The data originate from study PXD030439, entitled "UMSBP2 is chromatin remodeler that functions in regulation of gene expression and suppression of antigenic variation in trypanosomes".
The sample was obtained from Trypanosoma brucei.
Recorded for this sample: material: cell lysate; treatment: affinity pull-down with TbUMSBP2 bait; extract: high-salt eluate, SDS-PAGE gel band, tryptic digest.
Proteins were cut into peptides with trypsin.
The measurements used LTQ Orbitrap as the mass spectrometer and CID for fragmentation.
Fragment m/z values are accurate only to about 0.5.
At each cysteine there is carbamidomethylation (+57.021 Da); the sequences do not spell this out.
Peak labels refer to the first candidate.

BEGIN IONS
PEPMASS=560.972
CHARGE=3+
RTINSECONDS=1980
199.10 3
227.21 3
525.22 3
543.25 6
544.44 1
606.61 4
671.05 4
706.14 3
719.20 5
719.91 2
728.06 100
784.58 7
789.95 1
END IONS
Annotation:
- a2, 199.10
- b2, 227.21
- y13++, 671.05
- y14++, 728.06
- y15++, 784.58
First choice: IINEPTAAAIAYGLNK with a sodium ion in place of a proton (+21.982 Da); the site is not settled
Confidence in the match: 0.40
Measured neutral mass: 1679.894 Da